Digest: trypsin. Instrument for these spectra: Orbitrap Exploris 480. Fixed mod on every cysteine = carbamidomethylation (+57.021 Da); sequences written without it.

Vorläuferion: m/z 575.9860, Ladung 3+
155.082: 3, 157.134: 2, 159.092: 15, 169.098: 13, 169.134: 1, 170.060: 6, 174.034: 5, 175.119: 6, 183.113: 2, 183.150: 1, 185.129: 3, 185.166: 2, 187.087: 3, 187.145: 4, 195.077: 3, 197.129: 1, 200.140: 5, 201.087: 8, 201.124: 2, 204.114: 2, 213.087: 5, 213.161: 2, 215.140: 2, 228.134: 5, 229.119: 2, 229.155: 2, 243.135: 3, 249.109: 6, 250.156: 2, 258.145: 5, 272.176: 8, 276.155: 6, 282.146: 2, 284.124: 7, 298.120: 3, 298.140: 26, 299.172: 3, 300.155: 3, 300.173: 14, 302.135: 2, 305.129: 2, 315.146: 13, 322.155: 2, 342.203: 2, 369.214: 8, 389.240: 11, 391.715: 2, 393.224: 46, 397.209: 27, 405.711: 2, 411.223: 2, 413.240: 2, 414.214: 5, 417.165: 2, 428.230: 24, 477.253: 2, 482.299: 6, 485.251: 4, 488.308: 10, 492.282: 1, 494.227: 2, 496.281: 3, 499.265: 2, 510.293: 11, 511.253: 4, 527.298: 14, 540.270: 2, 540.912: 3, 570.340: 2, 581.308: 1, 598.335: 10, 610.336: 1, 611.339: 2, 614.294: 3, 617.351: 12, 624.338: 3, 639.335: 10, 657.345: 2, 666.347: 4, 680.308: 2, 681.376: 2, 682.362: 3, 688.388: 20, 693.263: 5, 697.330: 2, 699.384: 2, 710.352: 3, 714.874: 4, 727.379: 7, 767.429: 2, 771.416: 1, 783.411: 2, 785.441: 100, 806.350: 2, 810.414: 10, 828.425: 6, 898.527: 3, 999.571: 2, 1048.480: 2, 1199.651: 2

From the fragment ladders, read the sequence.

The precursor ion (m/z 575.9860, charge 3+) has a neutral mass of 1724.936 Da.

Reading from the C-terminal end, the y series starts at water plus a proton (19.018):
y2 276.155: +257.137 = perhaps E + K, or R + T (order unknown)
y3 389.240: +113.085 = L/I
y4 488.308: +99.068 = V
y5 617.351: +129.043 = E
y6 688.388: +71.037 = A
y7 785.441: +97.053 = P
y8 898.527: +113.086 = L/I
y9 999.571: +101.044 = T
y11 1199.651: +200.080 = perhaps A + E (order unknown)
The gap from the last y ion to the whole peptide (MH+) is 526.29, which corresponds to a gap (residues unknown)

Stepping through the b ions from the N-terminus, beginning from a proton (1.007):
b2 300.173: +299.166 = perhaps L/I + W (order unknown)
b3 428.230: +128.057 = Q
b4 527.298: +99.068 = V
b5 598.335: +71.037 = A
b6 727.379: +129.044 = E
b7 828.425: +101.046 = T

Result: <gap 299.166>QVAETLPAEVL<gap 257.137>, incomplete where a mass is shown. Read L as L or I.

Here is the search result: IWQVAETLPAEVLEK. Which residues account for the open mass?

299.166 Da is IW, whose residues add up to 299.163.
257.137 Da is EK, whose residues add up to 257.138.
The peptide's calculated mass is 1724.935 Da.

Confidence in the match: confident, 99%
Annotated peaks: 159.092 Imm-W | 169.098 int PA | 185.166 int VL-CO | 187.145 int TL-CO | 197.129 int TL-H2O | 200.140 int QV-CO | 201.087 int AE | 201.124 int EV-CO | 213.161 int VL | 215.140 int TL | 228.134 int QV | 229.119 int EV | 243.135 int LE | 258.145 y2-H2O | 272.176 a2 | 276.155 y2 | 282.146 int VAE-H2O | 284.124 int AET-H2O | 298.140 int PAE | 299.172 int QVA | 300.155 int VAE | 300.173 b2 | 302.135 int AET | 315.146 int WQ | 342.203 int EVL | 389.240 y3 | 393.224 y7^2 | 397.209 int PAEV | 411.223 int LPAE | 413.240 int AEVL | 414.214 int WQV | 428.230 b3 | 485.251 int WQVA | 488.308 y4 | 510.293 int PAEVL | 527.298 b4 | 570.340 a5 | 581.308 b5-NH3 | 598.335 b5 | 617.351 y5 | 639.335 int PAEVLE | 688.388 y6 | 699.384 a6 | 710.352 b6-NH3 | 727.379 b6 | 767.429 y7-H2O | 785.441 y7 | 810.414 b7-H2O | 828.425 b7 | 898.527 y8 | 999.571 y9 | 1199.651 y11